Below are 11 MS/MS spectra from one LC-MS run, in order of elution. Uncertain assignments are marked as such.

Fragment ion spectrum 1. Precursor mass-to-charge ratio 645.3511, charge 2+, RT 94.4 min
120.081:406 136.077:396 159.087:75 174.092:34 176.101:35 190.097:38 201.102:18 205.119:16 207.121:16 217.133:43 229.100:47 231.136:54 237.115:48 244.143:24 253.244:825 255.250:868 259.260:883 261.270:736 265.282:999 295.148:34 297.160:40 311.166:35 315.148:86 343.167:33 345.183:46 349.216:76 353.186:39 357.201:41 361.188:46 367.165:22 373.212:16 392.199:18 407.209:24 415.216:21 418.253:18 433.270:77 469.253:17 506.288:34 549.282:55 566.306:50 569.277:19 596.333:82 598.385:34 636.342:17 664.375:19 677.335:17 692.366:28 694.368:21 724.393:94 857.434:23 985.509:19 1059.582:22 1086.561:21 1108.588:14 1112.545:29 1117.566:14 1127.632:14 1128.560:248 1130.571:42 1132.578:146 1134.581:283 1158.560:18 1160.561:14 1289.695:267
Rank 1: [+304.2071]-GAYQPFFR 50%
Measured neutral mass: 1288.688 Da
Labelled peaks:
120.081 406 F immonium
136.077 396 Y immonium
159.087 75 unassigned
174.092 34 unassigned
176.101 35 unassigned
190.097 38 unassigned
201.102 18 unassigned
205.119 16 unassigned
207.121 16 unassigned
217.133 43 unassigned
229.100 47 unassigned
231.136 54 unassigned
237.115 48 unassigned
244.143 24 unassigned
253.244 825 unassigned
255.250 868 unassigned
259.260 883 unassigned
261.270 736 unassigned
265.282 999 unassigned
295.148 34 unassigned
297.160 40 unassigned
311.166 35 unassigned
315.148 86 unassigned
343.167 33 unassigned
345.183 46 unassigned
349.216 76 unassigned
353.186 39 unassigned
357.201 41 unassigned
361.188 46 unassigned
367.165 22 unassigned
373.212 16 unassigned
392.199 18 unassigned
407.209 24 unassigned
415.216 21 unassigned
418.253 18 unassigned
433.270 77 b2
469.253 17 y3
506.288 34 unassigned
549.282 55 y4-17
566.306 50 y4
569.277 19 unassigned
596.333 82 b3
598.385 34 unassigned
636.342 17 precursor-18(2+)
664.375 19 unassigned
677.335 17 y5-17
692.366 28 unassigned
694.368 21 y5
724.393 94 b4
857.434 23 y6
985.509 19 unassigned
1059.582 22 unassigned
1086.561 21 unassigned
1108.588 14 unassigned
1112.545 29 unassigned
1117.566 14 unassigned
1127.632 14 unassigned
1128.560 248 unassigned
1130.571 42 unassigned
1132.578 146 unassigned
1134.581 283 unassigned
1158.560 18 unassigned
1160.561 14 unassigned
1289.695 267 precursor

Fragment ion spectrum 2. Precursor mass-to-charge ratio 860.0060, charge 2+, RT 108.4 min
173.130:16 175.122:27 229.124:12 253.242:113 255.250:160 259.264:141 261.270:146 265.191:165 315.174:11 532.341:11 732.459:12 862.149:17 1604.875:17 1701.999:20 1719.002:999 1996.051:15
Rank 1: [+304.2071]-QVSILGVSQQSLR 85%
Measured neutral mass: 1717.997 Da
Labelled peaks:
173.130 16 unassigned
175.122 27 y1
229.124 12 unassigned
253.242 113 unassigned
255.250 160 unassigned
259.264 141 unassigned
261.270 146 unassigned
265.191 165 unassigned
315.174 11 unassigned
532.341 11 b2
732.459 12 b4
862.149 17 unassigned
1604.875 17 unassigned
1701.999 20 unassigned
1719.002 999 precursor
1996.051 15 unassigned

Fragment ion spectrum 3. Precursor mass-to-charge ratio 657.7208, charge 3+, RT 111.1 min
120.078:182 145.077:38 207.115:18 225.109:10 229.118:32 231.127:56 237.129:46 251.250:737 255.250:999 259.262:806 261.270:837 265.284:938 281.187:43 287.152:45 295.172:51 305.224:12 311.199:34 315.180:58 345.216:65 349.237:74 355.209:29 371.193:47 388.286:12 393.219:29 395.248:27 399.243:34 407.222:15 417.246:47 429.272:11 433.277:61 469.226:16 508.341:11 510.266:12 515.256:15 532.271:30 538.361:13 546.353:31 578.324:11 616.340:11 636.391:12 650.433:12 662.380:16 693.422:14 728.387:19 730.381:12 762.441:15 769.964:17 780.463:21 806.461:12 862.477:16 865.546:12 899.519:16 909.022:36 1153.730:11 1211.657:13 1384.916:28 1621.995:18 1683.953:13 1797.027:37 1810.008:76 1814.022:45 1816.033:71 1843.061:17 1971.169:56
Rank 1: [+304.2071]-QLFSLNK[+304.2071]DELR 90%
Measured neutral mass: 1970.141 Da
Labelled peaks:
120.078 182 F immonium
145.077 38 unassigned
207.115 18 unassigned
225.109 10 unassigned
229.118 32 unassigned
231.127 56 unassigned
237.129 46 unassigned
251.250 737 unassigned
255.250 999 unassigned
259.262 806 unassigned
261.270 837 unassigned
265.284 938 unassigned
281.187 43 unassigned
287.152 45 unassigned
295.172 51 unassigned
305.224 12 unassigned
311.199 34 unassigned
315.180 58 unassigned
345.216 65 unassigned
349.237 74 unassigned
355.209 29 unassigned
371.193 47 unassigned
388.286 12 unassigned
393.219 29 unassigned
395.248 27 unassigned
399.243 34 y3-18
407.222 15 unassigned
417.246 47 y3
429.272 11 unassigned
433.277 61 b1
469.226 16 unassigned
508.341 11 unassigned
510.266 12 unassigned
515.256 15 y4-17
532.271 30 y4
538.361 13 unassigned
546.353 31 b2
578.324 11 unassigned
616.340 11 unassigned
636.391 12 unassigned
650.433 12 unassigned
662.380 16 unassigned
693.422 14 b3
728.387 19 unassigned
730.381 12 unassigned
762.441 15 b4-18
769.964 17 unassigned
780.463 21 b4
806.461 12 unassigned
862.477 16 unassigned
865.546 12 unassigned
899.519 16 unassigned
909.022 36 unassigned
1153.730 11 unassigned
1211.657 13 unassigned
1384.916 28 unassigned
1621.995 18 unassigned
1683.953 13 b9
1797.027 37 b10
1810.008 76 unassigned
1814.022 45 unassigned
1816.033 71 unassigned
1843.061 17 unassigned
1971.169 56 unassigned

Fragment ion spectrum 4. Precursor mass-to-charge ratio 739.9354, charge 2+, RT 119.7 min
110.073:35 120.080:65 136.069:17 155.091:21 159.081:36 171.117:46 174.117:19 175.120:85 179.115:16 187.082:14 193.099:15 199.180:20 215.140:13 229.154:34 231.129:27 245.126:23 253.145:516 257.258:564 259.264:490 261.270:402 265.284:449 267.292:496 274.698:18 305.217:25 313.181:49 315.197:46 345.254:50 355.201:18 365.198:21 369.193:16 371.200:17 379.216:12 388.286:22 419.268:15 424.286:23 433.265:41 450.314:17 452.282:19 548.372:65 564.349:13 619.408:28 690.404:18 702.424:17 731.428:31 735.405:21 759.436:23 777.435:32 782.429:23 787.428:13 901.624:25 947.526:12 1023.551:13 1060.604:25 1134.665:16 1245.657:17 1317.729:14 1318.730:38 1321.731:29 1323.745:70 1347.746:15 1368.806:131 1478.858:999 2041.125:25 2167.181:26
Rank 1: [+304.2071]-NLSASPFLLGR 80%
Measured neutral mass: 1477.856 Da
Labelled peaks:
110.073 35 unassigned
120.080 65 F immonium
136.069 17 unassigned
155.091 21 unassigned
159.081 36 unassigned
171.117 46 unassigned
174.117 19 unassigned
175.120 85 y1
179.115 16 unassigned
187.082 14 unassigned
193.099 15 unassigned
199.180 20 unassigned
215.140 13 unassigned
229.154 34 unassigned
231.129 27 unassigned
245.126 23 unassigned
253.145 516 unassigned
257.258 564 unassigned
259.264 490 unassigned
261.270 402 unassigned
265.284 449 unassigned
267.292 496 unassigned
274.698 18 unassigned
305.217 25 unassigned
313.181 49 unassigned
315.197 46 unassigned
345.254 50 unassigned
355.201 18 unassigned
365.198 21 unassigned
369.193 16 unassigned
371.200 17 unassigned
379.216 12 unassigned
388.286 22 unassigned
419.268 15 unassigned
424.286 23 unassigned
433.265 41 unassigned
450.314 17 unassigned
452.282 19 unassigned
548.372 65 unassigned
564.349 13 unassigned
619.408 28 unassigned
690.404 18 b4
702.424 17 y6
731.428 31 precursor-17(2+)
735.405 21 unassigned
759.436 23 b5-18
777.435 32 b5
782.429 23 unassigned
787.428 13 unassigned
901.624 25 unassigned
947.526 12 y9
1023.551 13 unassigned
1060.604 25 y10
1134.665 16 unassigned
1245.657 17 unassigned
1317.729 14 unassigned
1318.730 38 unassigned
1321.731 29 unassigned
1323.745 70 unassigned
1347.746 15 unassigned
1368.806 131 unassigned
1478.858 999 precursor
2041.125 25 unassigned
2167.181 26 unassigned

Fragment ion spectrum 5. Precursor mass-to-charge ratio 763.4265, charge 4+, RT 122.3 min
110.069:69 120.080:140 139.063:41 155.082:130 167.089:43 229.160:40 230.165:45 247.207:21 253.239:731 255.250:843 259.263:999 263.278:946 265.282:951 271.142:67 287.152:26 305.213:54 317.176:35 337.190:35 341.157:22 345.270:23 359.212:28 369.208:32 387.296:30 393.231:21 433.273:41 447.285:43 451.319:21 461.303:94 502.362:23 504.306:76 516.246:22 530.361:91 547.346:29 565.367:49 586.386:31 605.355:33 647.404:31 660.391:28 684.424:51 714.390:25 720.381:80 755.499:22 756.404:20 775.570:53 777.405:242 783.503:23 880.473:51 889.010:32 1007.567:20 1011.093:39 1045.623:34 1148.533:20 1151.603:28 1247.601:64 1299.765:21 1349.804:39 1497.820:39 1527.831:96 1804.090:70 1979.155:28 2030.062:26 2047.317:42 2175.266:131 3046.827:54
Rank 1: [+304.2071]-QATDGPC[+57.0215]NVPK[+304.2071]PGVFD[-18.0106]LVNK[+304.2071] 35%
Measured neutral mass: 3049.677 Da
Labelled peaks:
110.069 69 unassigned
120.080 140 F immonium
139.063 41 unassigned
155.082 130 unassigned
167.089 43 unassigned
229.160 40 unassigned
230.165 45 unassigned
247.207 21 unassigned
253.239 731 unassigned
255.250 843 unassigned
259.263 999 unassigned
263.278 946 unassigned
265.282 951 unassigned
271.142 67 unassigned
287.152 26 unassigned
305.213 54 tag ion
317.176 35 unassigned
337.190 35 unassigned
341.157 22 unassigned
345.270 23 unassigned
359.212 28 unassigned
369.208 32 unassigned
387.296 30 unassigned
393.231 21 unassigned
433.273 41 b1
447.285 43 unassigned
451.319 21 y1
461.303 94 unassigned
502.362 23 unassigned
504.306 76 b2
516.246 22 unassigned
530.361 91 unassigned
547.346 29 unassigned
565.367 49 y2
586.386 31 unassigned
605.355 33 b3
647.404 31 y3-17
660.391 28 unassigned
684.424 51 unassigned
714.390 25 unassigned
720.381 80 b4
755.499 22 unassigned
756.404 20 unassigned
775.570 53 unassigned
777.405 242 b5
783.503 23 unassigned
880.473 51 b11-17(2+)
889.010 32 unassigned
1007.567 20 unassigned
1011.093 39 unassigned
1045.623 34 unassigned
1148.533 20 b8
1151.603 28 unassigned
1247.601 64 b9
1299.765 21 unassigned
1349.804 39 unassigned
1497.820 39 unassigned
1527.831 96 unassigned
1804.090 70 y11
1979.155 28 unassigned
2030.062 26 unassigned
2047.317 42 unassigned
2175.266 131 unassigned
3046.827 54 unassigned

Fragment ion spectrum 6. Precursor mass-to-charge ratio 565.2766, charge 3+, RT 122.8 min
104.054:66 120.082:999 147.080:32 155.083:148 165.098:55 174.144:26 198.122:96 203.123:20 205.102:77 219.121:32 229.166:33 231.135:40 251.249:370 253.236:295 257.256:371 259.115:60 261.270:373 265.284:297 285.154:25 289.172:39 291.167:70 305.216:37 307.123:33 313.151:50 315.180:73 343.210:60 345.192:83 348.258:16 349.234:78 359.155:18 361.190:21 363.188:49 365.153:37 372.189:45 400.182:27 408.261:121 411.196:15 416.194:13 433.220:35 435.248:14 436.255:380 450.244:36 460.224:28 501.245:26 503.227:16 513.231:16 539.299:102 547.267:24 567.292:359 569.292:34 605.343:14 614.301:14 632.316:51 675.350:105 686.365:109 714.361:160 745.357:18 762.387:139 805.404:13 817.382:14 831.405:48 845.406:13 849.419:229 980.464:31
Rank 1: [+304.2071]-MMFMSSAT[-18.0106]AFQR 75%; else [+304.2071]-MMFMSS[-18.0106]ATAFQR 10%
Same sequence; the site is what is uncertain.
Measured neutral mass: 1692.808 Da
Labelled peaks for the leading candidate:
104.054 66 M immonium
120.082 999 F immonium
147.080 32 unassigned
155.083 148 unassigned
165.098 55 unassigned
174.144 26 unassigned
198.122 96 unassigned
203.123 20 unassigned
205.102 77 unassigned
219.121 32 unassigned
229.166 33 unassigned
231.135 40 unassigned
251.249 370 unassigned
253.236 295 unassigned
257.256 371 unassigned
259.115 60 unassigned
261.270 373 unassigned
265.284 297 unassigned
285.154 25 unassigned
289.172 39 unassigned
291.167 70 unassigned
305.216 37 tag ion
307.123 33 unassigned
313.151 50 int. SAT[-18.0106]A
315.180 73 unassigned
343.210 60 unassigned
345.192 83 unassigned
348.258 16 unassigned
349.234 78 unassigned
359.155 18 unassigned
361.190 21 unassigned
363.188 49 unassigned
365.153 37 unassigned
372.189 45 unassigned
400.182 27 unassigned
408.261 121 a1
411.196 15 unassigned
416.194 13 unassigned
433.220 35 y3-17
435.248 14 unassigned
436.255 380 b1
450.244 36 y3
460.224 28 unassigned
501.245 26 unassigned
503.227 16 unassigned
513.231 16 unassigned
539.299 102 a2
547.267 24 unassigned
567.292 359 b2
569.292 34 unassigned
605.343 14 unassigned
614.301 14 unassigned
632.316 51 unassigned
675.350 105 y6
686.365 109 a3
714.361 160 b3
745.357 18 y7-17
762.387 139 y7
805.404 13 unassigned
817.382 14 unassigned
831.405 48 y8-18
845.406 13 b4
849.419 229 y8
980.464 31 y9

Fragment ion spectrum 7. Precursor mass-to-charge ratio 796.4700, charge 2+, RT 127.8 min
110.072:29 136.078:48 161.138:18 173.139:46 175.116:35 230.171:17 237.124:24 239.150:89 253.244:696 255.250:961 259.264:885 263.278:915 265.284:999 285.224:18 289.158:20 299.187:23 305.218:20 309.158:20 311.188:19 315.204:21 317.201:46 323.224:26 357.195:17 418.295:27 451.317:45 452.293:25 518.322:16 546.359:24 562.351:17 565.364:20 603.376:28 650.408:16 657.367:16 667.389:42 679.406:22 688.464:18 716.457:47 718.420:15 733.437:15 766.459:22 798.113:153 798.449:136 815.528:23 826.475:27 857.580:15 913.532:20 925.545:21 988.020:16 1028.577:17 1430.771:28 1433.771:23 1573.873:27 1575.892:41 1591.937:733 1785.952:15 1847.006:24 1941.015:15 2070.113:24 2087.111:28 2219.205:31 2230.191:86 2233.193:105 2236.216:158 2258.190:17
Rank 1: [+304.2071]-FINFVSEK[+304.2071] 60%
Measured neutral mass: 1590.925 Da
Labelled peaks:
110.072 29 unassigned
136.078 48 unassigned
161.138 18 unassigned
173.139 46 unassigned
175.116 35 unassigned
230.171 17 unassigned
237.124 24 unassigned
239.150 89 unassigned
253.244 696 unassigned
255.250 961 unassigned
259.264 885 unassigned
263.278 915 unassigned
265.284 999 unassigned
285.224 18 unassigned
289.158 20 unassigned
299.187 23 unassigned
305.218 20 unassigned
309.158 20 unassigned
311.188 19 unassigned
315.204 21 unassigned
317.201 46 unassigned
323.224 26 unassigned
357.195 17 unassigned
418.295 27 unassigned
451.317 45 y1
452.293 25 unassigned
518.322 16 unassigned
546.359 24 unassigned
562.351 17 y2-18
565.364 20 b2
603.376 28 unassigned
650.408 16 unassigned
657.367 16 unassigned
667.389 42 y3
679.406 22 b3
688.464 18 unassigned
716.457 47 unassigned
718.420 15 unassigned
733.437 15 unassigned
766.459 22 y4
798.113 153 unassigned
798.449 136 unassigned
815.528 23 unassigned
826.475 27 b4
857.580 15 unassigned
913.532 20 y5
925.545 21 b5
988.020 16 unassigned
1028.577 17 unassigned
1430.771 28 unassigned
1433.771 23 unassigned
1573.873 27 unassigned
1575.892 41 unassigned
1591.937 733 unassigned
1785.952 15 unassigned
1847.006 24 unassigned
1941.015 15 unassigned
2070.113 24 unassigned
2087.111 28 unassigned
2219.205 31 unassigned
2230.191 86 unassigned
2233.193 105 unassigned
2236.216 158 unassigned
2258.190 17 unassigned

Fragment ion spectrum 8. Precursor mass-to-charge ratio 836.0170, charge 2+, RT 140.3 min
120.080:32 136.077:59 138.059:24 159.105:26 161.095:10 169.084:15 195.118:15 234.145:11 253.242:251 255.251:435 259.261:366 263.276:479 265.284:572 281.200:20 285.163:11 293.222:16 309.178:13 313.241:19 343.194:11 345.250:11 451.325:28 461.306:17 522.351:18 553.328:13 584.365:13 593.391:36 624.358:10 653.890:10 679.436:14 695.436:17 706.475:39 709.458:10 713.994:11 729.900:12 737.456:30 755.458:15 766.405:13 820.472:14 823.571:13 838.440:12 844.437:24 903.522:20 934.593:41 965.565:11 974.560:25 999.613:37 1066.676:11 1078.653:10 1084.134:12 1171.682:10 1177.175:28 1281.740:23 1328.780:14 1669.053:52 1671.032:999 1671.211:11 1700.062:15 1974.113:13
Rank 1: [+304.2071]-GVYILDLAAK[+304.2071] 75%
Measured neutral mass: 1670.019 Da
Labelled peaks:
120.080 32 unassigned
136.077 59 Y immonium
138.059 24 unassigned
159.105 26 unassigned
161.095 10 unassigned
169.084 15 unassigned
195.118 15 unassigned
234.145 11 unassigned
253.242 251 unassigned
255.251 435 unassigned
259.261 366 unassigned
263.276 479 unassigned
265.284 572 unassigned
281.200 20 unassigned
285.163 11 unassigned
293.222 16 unassigned
309.178 13 unassigned
313.241 19 unassigned
343.194 11 unassigned
345.250 11 unassigned
451.325 28 y1
461.306 17 b2
522.351 18 y2
553.328 13 unassigned
584.365 13 unassigned
593.391 36 y3
624.358 10 b3
653.890 10 unassigned
679.436 14 unassigned
695.436 17 unassigned
706.475 39 y4
709.458 10 a4
713.994 11 unassigned
729.900 12 unassigned
737.456 30 b4
755.458 15 unassigned
766.405 13 unassigned
820.472 14 unassigned
823.571 13 unassigned
838.440 12 unassigned
844.437 24 unassigned
903.522 20 unassigned
934.593 41 y6
965.565 11 b6
974.560 25 unassigned
999.613 37 unassigned
1066.676 11 unassigned
1078.653 10 b7
1084.134 12 unassigned
1171.682 10 unassigned
1177.175 28 unassigned
1281.740 23 unassigned
1328.780 14 unassigned
1669.053 52 unassigned
1671.032 999 precursor
1671.211 11 unassigned
1700.062 15 unassigned
1974.113 13 unassigned

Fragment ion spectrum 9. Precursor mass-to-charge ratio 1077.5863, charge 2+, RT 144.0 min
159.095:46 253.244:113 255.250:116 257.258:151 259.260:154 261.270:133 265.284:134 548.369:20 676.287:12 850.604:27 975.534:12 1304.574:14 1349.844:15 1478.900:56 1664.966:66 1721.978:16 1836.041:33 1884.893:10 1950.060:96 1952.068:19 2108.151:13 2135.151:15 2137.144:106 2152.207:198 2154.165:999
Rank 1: [+304.2071]-LK[+304.2071]PGTMIEWGNNW 90%
Measured neutral mass: 2153.158 Da
Labelled peaks:
159.095 46 unassigned
253.244 113 unassigned
255.250 116 unassigned
257.258 151 unassigned
259.260 154 unassigned
261.270 133 unassigned
265.284 134 unassigned
548.369 20 unassigned
676.287 12 y5
850.604 27 b2
975.534 12 b12(2+)
1304.574 14 y11
1349.844 15 b7
1478.900 56 b8
1664.966 66 b9
1721.978 16 b10
1836.041 33 b11
1884.893 10 unassigned
1950.060 96 b12
1952.068 19 unassigned
2108.151 13 unassigned
2135.151 15 unassigned
2137.144 106 unassigned
2152.207 198 unassigned
2154.165 999 precursor

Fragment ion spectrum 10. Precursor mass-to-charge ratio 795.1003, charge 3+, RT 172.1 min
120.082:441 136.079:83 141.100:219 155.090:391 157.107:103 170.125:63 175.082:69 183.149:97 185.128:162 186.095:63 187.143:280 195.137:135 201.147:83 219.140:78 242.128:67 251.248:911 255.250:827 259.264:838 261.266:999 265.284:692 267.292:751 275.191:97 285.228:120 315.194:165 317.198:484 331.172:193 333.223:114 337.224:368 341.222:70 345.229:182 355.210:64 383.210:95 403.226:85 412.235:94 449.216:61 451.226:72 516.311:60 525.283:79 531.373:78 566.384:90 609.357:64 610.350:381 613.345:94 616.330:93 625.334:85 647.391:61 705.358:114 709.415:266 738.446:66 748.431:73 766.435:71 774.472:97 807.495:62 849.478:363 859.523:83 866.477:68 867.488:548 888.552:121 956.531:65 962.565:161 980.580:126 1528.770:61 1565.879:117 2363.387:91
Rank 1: [+304.2071]-SFAVGTLAESIQGLGPASVQF 90%
Measured neutral mass: 2382.279 Da
Labelled peaks:
120.082 441 F immonium
136.079 83 unassigned
141.100 219 unassigned
155.090 391 unassigned
157.107 103 unassigned
170.125 63 unassigned
175.082 69 unassigned
183.149 97 unassigned
185.128 162 unassigned
186.095 63 unassigned
187.143 280 unassigned
195.137 135 unassigned
201.147 83 unassigned
219.140 78 unassigned
242.128 67 unassigned
251.248 911 unassigned
255.250 827 unassigned
259.264 838 unassigned
261.266 999 unassigned
265.284 692 unassigned
267.292 751 unassigned
275.191 97 unassigned
285.228 120 unassigned
315.194 165 unassigned
317.198 484 unassigned
331.172 193 unassigned
333.223 114 unassigned
337.224 368 unassigned
341.222 70 unassigned
345.229 182 unassigned
355.210 64 unassigned
383.210 95 unassigned
403.226 85 unassigned
412.235 94 unassigned
449.216 61 unassigned
451.226 72 unassigned
516.311 60 unassigned
525.283 79 unassigned
531.373 78 unassigned
566.384 90 unassigned
609.357 64 unassigned
610.350 381 b3
613.345 94 unassigned
616.330 93 unassigned
625.334 85 unassigned
647.391 61 unassigned
705.358 114 y7
709.415 266 b4
738.446 66 a5
748.431 73 b5-18
766.435 71 b5
774.472 97 unassigned
807.495 62 unassigned
849.478 363 b6-18
859.523 83 unassigned
866.477 68 unassigned
867.488 548 b6
888.552 121 unassigned
956.531 65 unassigned
962.565 161 b7-18
980.580 126 b7
1528.770 61 unassigned
1565.879 117 b13
2363.387 91 unassigned

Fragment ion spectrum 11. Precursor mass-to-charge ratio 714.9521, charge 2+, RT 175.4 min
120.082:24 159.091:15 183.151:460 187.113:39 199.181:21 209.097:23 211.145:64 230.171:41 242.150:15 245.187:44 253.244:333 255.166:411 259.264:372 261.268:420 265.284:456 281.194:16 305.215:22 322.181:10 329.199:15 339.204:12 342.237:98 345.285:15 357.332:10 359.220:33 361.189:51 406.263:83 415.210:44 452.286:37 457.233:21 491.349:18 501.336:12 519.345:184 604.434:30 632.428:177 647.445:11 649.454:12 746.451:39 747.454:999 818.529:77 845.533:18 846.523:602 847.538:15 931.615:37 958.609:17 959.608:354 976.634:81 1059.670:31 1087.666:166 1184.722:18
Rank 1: [+304.2071]-TLIDVLQPLI 99%
Species: Cricetulus griseus | Measured neutral mass: 1427.890 Da
Labelled peaks:
120.082 24 unassigned
159.091 15 unassigned
183.151 460 unassigned
187.113 39 unassigned
199.181 21 unassigned
209.097 23 unassigned
211.145 64 int. PL
230.171 41 unassigned
242.150 15 int. LQ
245.187 44 y2
253.244 333 unassigned
255.166 411 unassigned
259.264 372 unassigned
261.268 420 unassigned
265.284 456 unassigned
281.194 16 unassigned
305.215 22 tag ion
322.181 10 unassigned
329.199 15 unassigned
339.204 12 int. LQP
342.237 98 y3
345.285 15 unassigned
357.332 10 unassigned
359.220 33 unassigned
361.189 51 unassigned
406.263 83 b1
415.210 44 unassigned
452.286 37 y4-18
457.233 21 unassigned
491.349 18 a2
501.336 12 b2-18
519.345 184 b2
604.434 30 a3
632.428 177 b3
647.445 11 unassigned
649.454 12 unassigned
746.451 39 unassigned
747.454 999 b4
818.529 77 a5
845.533 18 unassigned
846.523 602 b5
847.538 15 unassigned
931.615 37 a6
958.609 17 unassigned
959.608 354 b6
976.634 81 unassigned
1059.670 31 a7
1087.666 166 b7
1184.722 18 b8

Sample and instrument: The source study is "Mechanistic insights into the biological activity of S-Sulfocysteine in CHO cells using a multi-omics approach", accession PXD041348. The sample was taken from Cricetulus griseus. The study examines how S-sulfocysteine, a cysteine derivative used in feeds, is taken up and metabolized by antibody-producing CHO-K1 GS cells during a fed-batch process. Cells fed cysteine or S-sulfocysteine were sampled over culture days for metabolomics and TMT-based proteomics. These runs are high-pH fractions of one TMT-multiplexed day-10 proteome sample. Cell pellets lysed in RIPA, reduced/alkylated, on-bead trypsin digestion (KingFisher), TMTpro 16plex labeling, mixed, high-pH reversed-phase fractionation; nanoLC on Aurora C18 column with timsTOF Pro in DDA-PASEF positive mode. Conditions of this sample: run type: fraction series; strain: CHO-K1 GS; material: cells; extract: tryptic peptides, high pH reversed-phase fraction; fraction: fraction 4. Proteins were digested with trypsin. Acquired on timsTOF Pro.